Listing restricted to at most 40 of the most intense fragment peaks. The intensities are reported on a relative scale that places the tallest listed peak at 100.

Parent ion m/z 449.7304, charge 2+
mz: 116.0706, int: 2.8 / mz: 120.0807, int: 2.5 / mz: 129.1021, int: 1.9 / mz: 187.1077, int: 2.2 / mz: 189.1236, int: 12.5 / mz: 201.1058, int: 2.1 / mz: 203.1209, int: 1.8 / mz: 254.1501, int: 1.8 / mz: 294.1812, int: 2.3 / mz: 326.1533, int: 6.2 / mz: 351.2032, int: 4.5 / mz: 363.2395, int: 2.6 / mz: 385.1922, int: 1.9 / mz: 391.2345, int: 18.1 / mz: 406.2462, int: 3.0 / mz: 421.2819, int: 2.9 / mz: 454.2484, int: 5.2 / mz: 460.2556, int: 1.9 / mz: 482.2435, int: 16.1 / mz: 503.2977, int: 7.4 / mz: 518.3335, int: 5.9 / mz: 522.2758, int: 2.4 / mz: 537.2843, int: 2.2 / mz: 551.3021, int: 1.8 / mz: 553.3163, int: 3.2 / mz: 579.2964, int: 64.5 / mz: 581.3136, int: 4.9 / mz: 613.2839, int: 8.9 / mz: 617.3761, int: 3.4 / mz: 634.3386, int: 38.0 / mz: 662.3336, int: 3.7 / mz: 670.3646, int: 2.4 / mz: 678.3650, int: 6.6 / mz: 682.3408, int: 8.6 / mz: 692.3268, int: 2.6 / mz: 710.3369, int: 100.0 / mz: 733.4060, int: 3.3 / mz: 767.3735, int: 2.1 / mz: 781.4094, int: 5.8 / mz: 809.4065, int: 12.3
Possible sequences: {"MPPPVGMVA": "98%"}
Modified residues: none
Chemical formula: C40H67N9O10S2
Precursor mass error: +1.1 ppm
Matched intensity: 71%
Bonds covered: 6 of 8
From protein: Stromal membrane-associated protein 2 (SMAP2, Q8WU79)
Organism: Homo sapiens
Peak assignments:
- y2, 189.1236
- a2, 201.1058
- int(PVG), 254.1501
- int(PPV), 294.1812
- b3, 326.1533
- int(PPVG), 351.2032
- int(PVGM), 385.1922
- int(PPPV), 391.2345
- int(PPVGM), 482.2435
- b5, 522.2758
- a6, 551.3021
- b6, 579.2964
- int(PPVGMV), 581.3136
- y7, 670.3646
- a7, 682.3408
- b7-H2O, 692.3268
- b7, 710.3369
- a8, 781.4094
- b8, 809.4065

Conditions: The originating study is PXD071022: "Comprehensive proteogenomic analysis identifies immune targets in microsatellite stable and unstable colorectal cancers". Sample species: Homo sapiens. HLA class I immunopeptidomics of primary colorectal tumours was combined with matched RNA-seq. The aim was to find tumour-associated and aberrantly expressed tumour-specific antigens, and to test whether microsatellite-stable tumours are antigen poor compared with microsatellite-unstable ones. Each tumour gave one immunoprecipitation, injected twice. Conditions of this sample: material: primary tumor tissue (colon); clinical group: colorectal adenocarcinoma; extract: HLA class I peptides (W6/32 immunoprecipitation). Take into account that no protease digestion was applied to these peptides. The instrument in this experiment was Orbitrap Ascend.